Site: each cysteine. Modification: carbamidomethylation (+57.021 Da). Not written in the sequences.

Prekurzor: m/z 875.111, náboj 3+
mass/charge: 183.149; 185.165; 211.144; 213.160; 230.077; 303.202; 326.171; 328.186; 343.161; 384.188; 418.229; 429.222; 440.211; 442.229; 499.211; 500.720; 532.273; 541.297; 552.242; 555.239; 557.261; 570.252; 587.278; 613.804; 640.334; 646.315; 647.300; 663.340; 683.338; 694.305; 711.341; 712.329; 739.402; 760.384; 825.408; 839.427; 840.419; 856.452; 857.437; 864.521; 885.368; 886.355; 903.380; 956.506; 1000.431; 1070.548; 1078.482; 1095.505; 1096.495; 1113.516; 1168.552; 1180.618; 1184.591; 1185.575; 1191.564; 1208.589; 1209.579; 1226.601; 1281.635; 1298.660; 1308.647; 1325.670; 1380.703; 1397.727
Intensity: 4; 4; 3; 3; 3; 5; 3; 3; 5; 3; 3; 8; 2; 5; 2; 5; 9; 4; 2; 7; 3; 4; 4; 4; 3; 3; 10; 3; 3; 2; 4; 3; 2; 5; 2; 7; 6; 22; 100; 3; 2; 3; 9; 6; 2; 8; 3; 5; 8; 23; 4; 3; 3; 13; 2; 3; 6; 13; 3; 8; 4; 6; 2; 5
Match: GGSSLNASNDPLIVIDNVPIDNN[+0.9840]GVK
Match confidence: 98%
PTMs: deamidation on N23
Molecular formula: C111H183N31O42
Matched intensity: 80%
Backbone bonds with an ion: 15 of 25
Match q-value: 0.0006
Source protein: Outer membrane protein (PBR_0332, D8DXY3)
Protein's organism: Segatella baroniae
Neutral mass: 2622.311 Da
Order not shown by the fragments: G1-A7, S8-D10, G24-K26
Explained peaks:
ion	m/z
int(PL-CO)	183.149
int(IV-CO)	185.165
int(PL)	211.144
int(IV)	213.160
int(ND)	230.077
y3	303.202
int(DPL)	326.171
int(VID)	328.186
int(IDN)	343.161
b5-H2O	384.188
y4	418.229
y8(2+)	429.222
int(NDPL)	440.211
int(VIDN)	442.229
b6-NH3	499.211
y5	532.273
int(PIDNN[+0.9840])	555.239
b7-NH3	570.252
b7	587.278
y6	647.300
y7	760.384
y8-H2O	839.427
y8	857.437
b10-H2O	885.368
b10-NH3	886.355
b10	903.380
y9	956.506
b11	1000.431
y10	1070.548
b12-H2O	1095.505
b12-NH3	1096.495
b12	1113.516
y11-NH3	1168.552
y11	1185.575
b13-H2O	1208.589
b13-NH3	1209.579
b13	1226.601
y12-NH3	1281.635
y12	1298.660
b14-NH3	1308.647
b14	1325.670
y13-NH3	1380.703
y13	1397.727

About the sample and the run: Source organism: Segatella baroniae B14. Protein extraction, SDS-PAGE, in-gel tryptic digest, STAGE tips; nano-LC (C18, 110 min gradient) on Q Exactive HF-X, label-free quantification with MaxQuant. Conditions of this sample: strain: B14; material: cells; medium: M2-B. Digestion of the proteins employed trypsin. Precursors were fragmented using HCD.